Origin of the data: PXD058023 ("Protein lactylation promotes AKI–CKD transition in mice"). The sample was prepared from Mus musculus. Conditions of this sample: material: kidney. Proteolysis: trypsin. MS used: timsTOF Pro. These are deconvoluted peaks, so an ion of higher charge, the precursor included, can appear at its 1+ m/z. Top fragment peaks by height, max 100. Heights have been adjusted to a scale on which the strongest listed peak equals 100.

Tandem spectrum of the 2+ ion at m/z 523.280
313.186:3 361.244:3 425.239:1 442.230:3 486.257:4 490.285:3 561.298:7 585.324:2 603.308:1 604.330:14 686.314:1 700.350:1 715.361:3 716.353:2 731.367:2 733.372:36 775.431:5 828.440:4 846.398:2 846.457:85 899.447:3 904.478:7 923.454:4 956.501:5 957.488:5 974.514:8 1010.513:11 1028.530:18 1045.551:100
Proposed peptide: AQLENEK[hydroxyisobutyryl]K [very likely]
PTMs: hydroxyisobutyrylation on K7; Chemical formula: C44H76N12O17; Share of listed intensity explained: 80%; From protein: Radixin (Rdx, P26043); Protein's organism: Mus musculus
Assigned peaks:
mz,ion
361.244,y2
490.285,y3
604.330,y4
733.372,y5
846.457,y6
974.514,y7
313.186,b3
442.230,b4
899.447,b7
715.361,y5-H2O
828.440,y6-H2O
956.501,y7-H2O
957.488,y7-NH3
1045.551,precursor